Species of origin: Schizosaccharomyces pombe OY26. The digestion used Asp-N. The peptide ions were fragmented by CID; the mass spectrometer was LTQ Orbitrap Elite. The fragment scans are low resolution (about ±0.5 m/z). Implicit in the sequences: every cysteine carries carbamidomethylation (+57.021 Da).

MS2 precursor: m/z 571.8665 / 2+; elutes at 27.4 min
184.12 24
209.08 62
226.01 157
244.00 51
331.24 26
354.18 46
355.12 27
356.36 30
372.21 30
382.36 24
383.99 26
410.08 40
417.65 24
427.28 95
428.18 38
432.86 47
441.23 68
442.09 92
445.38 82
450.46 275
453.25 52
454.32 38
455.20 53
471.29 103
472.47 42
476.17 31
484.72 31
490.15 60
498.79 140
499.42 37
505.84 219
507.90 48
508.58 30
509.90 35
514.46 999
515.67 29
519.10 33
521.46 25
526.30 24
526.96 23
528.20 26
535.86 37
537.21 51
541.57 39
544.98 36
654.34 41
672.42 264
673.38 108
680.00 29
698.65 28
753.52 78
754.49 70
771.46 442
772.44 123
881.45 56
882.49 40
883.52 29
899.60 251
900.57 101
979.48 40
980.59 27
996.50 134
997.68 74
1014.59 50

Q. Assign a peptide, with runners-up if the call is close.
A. DKKVVKNALK
Chance of being right: 99%
Other candidates: none

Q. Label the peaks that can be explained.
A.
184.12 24 unknown
209.08 62 unknown
226.01 157 b2-H2O+
244.00 51 unknown
331.24 26 y3+
354.18 46 b3-H2O+
355.12 27 unknown
356.36 30 unknown
372.21 30 b3+
382.36 24 unknown
383.99 26 unknown
410.08 40 unknown
417.65 24 unknown
427.28 95 y4-H2O+
428.18 38 unknown
432.86 47 unknown
441.23 68 unknown
442.09 92 unknown
445.38 82 y4+
450.46 275 y8++
453.25 52 b4-H2O+
454.32 38 unknown
455.20 53 unknown
471.29 103 b4+
472.47 42 b4+ isotope
476.17 31 unknown
484.72 31 unknown
490.15 60 unknown
498.79 140 b9++
499.42 37 unknown
505.84 219 unknown
507.90 48 unknown
508.58 30 unknown
509.90 35 unknown
514.46 999 y9++
515.67 29 unknown
519.10 33 unknown
521.46 25 unknown
526.30 24 unknown
526.96 23 unknown
528.20 26 unknown
535.86 37 unknown
537.21 51 unknown
541.57 39 unknown
544.98 36 unknown
654.34 41 unknown
672.42 264 y6+
673.38 108 y6+ isotope
680.00 29 unknown
698.65 28 unknown
753.52 78 y7-H2O+
754.49 70 unknown
771.46 442 y7+
772.44 123 y7+ isotope
881.45 56 unknown
882.49 40 unknown
883.52 29 unknown
899.60 251 y8+
900.57 101 y8+ isotope
979.48 40 b9-NH3+
980.59 27 b9-NH3+ isotope
996.50 134 b9+
997.68 74 b9+ isotope
1014.59 50 unknown